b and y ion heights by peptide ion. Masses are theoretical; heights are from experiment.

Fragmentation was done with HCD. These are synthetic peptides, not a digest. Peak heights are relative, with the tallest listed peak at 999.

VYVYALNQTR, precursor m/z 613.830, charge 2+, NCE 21
175.12;48 <y1>
263.14;999 <b2>
276.17;86 <y2>
351.70;5 <y6++>
362.21;487 <b3>
404.23;66 <y3>
433.23;78 <y7++>
482.76;335 <y8++>
518.27;306 <y4>
525.27;91 <b4>
564.30;107 <y9++>
596.31;150 <b5>
631.35;374 <y5>
702.39;472 <y6>
709.39;92 <b6>
823.43;13 <b7>
865.45;807 <y7>
951.49;28 <b8>
964.52;538 <y8>
1052.54;15 <b9>
1127.58;30 <y9>

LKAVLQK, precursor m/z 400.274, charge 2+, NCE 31
147.11;386 <y1>
242.19;117 <b2>
244.17;131 <y4++>
275.17;176 <y2>
313.22;46 <b3>
343.73;221 <y6++>
388.26;254 <y3>
412.29;55 <b4>
487.32;146 <y4>
525.38;22 <b5>
558.36;999 <y5>
653.43;16 <b6>
686.46;221 <y6>

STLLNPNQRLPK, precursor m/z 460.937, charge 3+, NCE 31
147.11;70 <y1>
189.09;281 <b2>
244.17;205 <y2>
357.25;22 <y3>
415.26;13 <b4>
426.76;999 <y7++>
483.78;622 <y8++>
513.35;50 <y4>
540.32;477 <y9++>
596.86;496 <y10++>
641.41;78 <y5>
647.39;50 <y11++>
755.45;82 <y6>
852.51;539 <y7>
966.55;144 <y8>
1079.63;13 <y9>

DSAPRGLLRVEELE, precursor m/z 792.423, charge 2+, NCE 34
148.06;59 <y1>
203.07;53 <b2>
261.14;84 <y2>
274.10;8 <b3>
390.19;7 <y3>
483.78;64 <b9++>
519.23;4 <y4>
527.26;26 <b5>
533.31;12 <b10++>
597.83;101 <b11++>
607.35;3 <y10++>
655.88;77 <y11++>
662.35;175 <b12++>
691.39;41 <y12++>
697.36;17 <b7>
718.90;68 <b13++>
734.91;999 <y13++>
774.40;25 <y6>
810.45;26 <b8>
887.48;20 <y7>
1000.57;10 <y8>
1057.59;67 <y9>

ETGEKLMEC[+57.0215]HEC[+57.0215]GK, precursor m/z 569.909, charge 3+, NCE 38
147.11;315 <y1>
204.13;458 <y2>
231.10;135 <b2>
288.12;108 <b3>
315.64;380 <y5++>
364.16;999 <y3>
395.65;420 <y6++>
417.16;17 <b4>
460.17;109 <y7++>
493.21;983 <y4>
525.69;434 <y8++>
545.26;21 <b5>
582.24;359 <y9++>
608.26;30 <b10++>
630.27;842 <y5>
646.28;445 <y10++>
658.34;61 <b6>
672.78;37 <b11++>
710.80;65 <y11++>
739.32;300 <y12++>
789.38;72 <b7>
789.84;72 <y13++>
790.30;637 <y6>
918.42;31 <b8>
919.34;543 <y7>
1050.38;636 <y8>
1163.46;366 <y9>
1291.56;45 <y10>

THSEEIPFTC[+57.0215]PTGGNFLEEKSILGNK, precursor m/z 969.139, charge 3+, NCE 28
147.11;106 <y1>
239.11;963 <b2>
261.16;82 <y2>
318.18;309 <y3>
326.15;181 <b3>
397.69;69 <b7++>
431.26;201 <y4>
455.19;112 <b4>
544.35;62 <y5>
584.23;579 <b5>
631.38;202 <y6>
697.32;999 <b6>
753.40;65 <y14++>
759.47;101 <y7>
852.45;190 <y16++>
888.51;119 <y8>
941.44;123 <b8>
982.99;46 <y18++>
1017.56;288 <y9>
1042.48;109 <b9>
1056.53;41 <y19++>
1105.05;129 <y20++>
1130.64;102 <y10>
1202.51;85 <b10>
1294.62;61 <b23++>
1448.77;41 <y13>
1505.80;96 <y14>
1703.90;100 <y16>

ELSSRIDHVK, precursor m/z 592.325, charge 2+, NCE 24
147.11;546 <y1>
243.13;117 <b2>
246.18;342 <y2>
383.24;674 <y3>
384.23;67 <y6++>
469.74;780 <b8++>
519.27;999 <b9++>
527.80;237 <y9++>
801.41;904 <b7>
938.47;531 <b8>
1037.54;523 <b9>

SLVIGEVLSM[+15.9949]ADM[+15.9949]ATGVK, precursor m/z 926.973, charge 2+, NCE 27
147.11;149 <y1>
201.12;410 <b2>
246.18;19 <y2>
300.19;845 <b3>
303.20;180 <y3>
404.25;131 <y4>
413.28;159 <b4>
470.30;106 <b5>
475.29;95 <y5>
599.34;350 <b6>
622.32;112 <y6>
692.33;22 <y13++>
698.41;323 <b7>
720.84;61 <y14++>
737.35;141 <y7>
777.38;419 <y15++>
808.39;277 <y8>
811.49;92 <b8>
826.92;65 <y16++>
955.42;241 <y9>
1042.45;999 <y10>
1155.54;816 <y11>
1254.61;350 <y12>
1383.65;132 <y13>
1440.67;723 <y14>
1553.76;165 <y15>

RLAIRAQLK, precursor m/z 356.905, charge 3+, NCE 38
147.11;305 <y1>
260.20;52 <y2>
270.19;198 <b2>
305.71;856 <b5++>
341.23;999 <b3>
405.26;480 <b7++>
454.31;350 <b4>
459.29;37 <y4>
461.80;40 <b8++>
681.45;141 <b6>
809.51;37 <b7>

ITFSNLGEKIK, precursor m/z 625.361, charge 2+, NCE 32
147.11;215 <y1>
215.14;523 <b2>
260.20;119 <y2>
388.29;170 <y3>
401.25;47 <y7++>
444.76;135 <y8++>
449.24;11 <b4>
517.33;58 <y4>
518.30;515 <y9++>
563.28;67 <b5>
568.82;612 <y10++>
574.36;488 <y5>
676.37;38 <b6>
687.44;240 <y6>
801.48;325 <y7>
888.51;852 <y8>
990.53;94 <b9>
1035.58;999 <y9>
1103.61;55 <b10>
1136.63;390 <y10>